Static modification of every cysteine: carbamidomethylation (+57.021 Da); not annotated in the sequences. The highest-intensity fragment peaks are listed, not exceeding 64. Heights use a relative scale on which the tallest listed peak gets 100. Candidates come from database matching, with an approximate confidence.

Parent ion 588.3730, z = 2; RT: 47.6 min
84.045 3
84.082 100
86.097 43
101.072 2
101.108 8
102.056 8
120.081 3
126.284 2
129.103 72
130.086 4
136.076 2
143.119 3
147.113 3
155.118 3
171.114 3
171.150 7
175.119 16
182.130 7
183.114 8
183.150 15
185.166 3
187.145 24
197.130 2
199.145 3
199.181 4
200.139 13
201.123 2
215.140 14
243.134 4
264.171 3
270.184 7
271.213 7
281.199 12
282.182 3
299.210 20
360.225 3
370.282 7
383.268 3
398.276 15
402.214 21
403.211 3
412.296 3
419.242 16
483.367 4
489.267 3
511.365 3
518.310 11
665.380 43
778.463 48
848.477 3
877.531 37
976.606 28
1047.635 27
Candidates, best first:
#1 KAVVIFVPFR (99%)
Chemical formula: C59H94N14O11
Theoretical neutral mass: 1174.7226 Da
Precursor mass error: +7.5 ppm
Intensity explained: 75%
Bonds covered: 8 of 9
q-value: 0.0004
Source protein: Small ribosomal subunit protein eS7 (rps7, Q54I41)
Protein positions: 56-65
Organism: Dictyostelium discoideum
Observed mass: 1174.731 Da
Fragment ions:
imm(K-NH3)	84.08
imm(L/I)	86.10
a1	101.11
imm(F)	120.08
int(AV-CO)	143.12
int(AV)	171.11
int(VV-CO)	171.15
y1	175.12
b2-H2O	182.13
b2-NH3	183.11
int(VP)	197.13
int(VV)	199.15
b2	200.14
int(AVV)	270.18
a3	271.21
b3-H2O	281.20
b3-NH3	282.18
b3	299.21
a4	370.28
int(AVVI)	383.27
b4	398.28
y3-NH3	402.21
y3	419.24
a5	483.37
b5	511.37
y4	518.31
y5	665.38
y6	778.46
y7	877.53
y8	976.61
y9	1047.64

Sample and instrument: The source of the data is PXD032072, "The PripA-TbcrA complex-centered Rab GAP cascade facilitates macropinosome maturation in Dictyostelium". The analysed material came from Dictyostelium discoideum. Protein digestion was performed with trypsin. Acquired on Q Exactive with HCD.